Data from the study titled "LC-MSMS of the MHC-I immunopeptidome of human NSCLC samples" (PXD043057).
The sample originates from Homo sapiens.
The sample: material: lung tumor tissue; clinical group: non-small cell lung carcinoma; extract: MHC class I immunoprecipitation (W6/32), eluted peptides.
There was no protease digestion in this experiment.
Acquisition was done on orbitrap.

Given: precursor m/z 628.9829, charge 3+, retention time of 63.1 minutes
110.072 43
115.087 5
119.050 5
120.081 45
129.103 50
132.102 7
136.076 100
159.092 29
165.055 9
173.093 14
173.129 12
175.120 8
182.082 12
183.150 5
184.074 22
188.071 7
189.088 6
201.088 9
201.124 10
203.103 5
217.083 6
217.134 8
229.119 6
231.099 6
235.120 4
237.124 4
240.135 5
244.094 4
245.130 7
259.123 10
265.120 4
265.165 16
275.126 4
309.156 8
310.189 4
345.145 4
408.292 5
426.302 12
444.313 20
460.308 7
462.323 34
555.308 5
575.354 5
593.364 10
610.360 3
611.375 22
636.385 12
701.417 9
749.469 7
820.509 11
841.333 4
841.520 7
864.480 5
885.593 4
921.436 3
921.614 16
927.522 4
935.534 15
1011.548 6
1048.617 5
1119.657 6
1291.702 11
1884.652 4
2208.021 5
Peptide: AEYTEGDALDALGLKRY
Confidence: very strong, 99%
Chemical formula: C83H129N21O29; Theoretical neutral mass: 1883.9265 Da; Bonds covered: 9 of 16; From protein: DNA-directed RNA polymerases I, II, and III subunit RPABC5 (POLR2L, P62875); Residues: 27-43; Precursor neutral mass: 1883.927 Da
Identified fragments:
* 136.076 = Y immonium
* 935.534 = y8
* 173.093 = a2
* 636.385 = y5
* 182.082 = y1
* 820.509 = y7
* 1291.702 = y12
* 201.088 = b2
* 749.469 = y6
* 1119.657 = y10
* 1048.617 = y9
* 244.094 = int(GDA)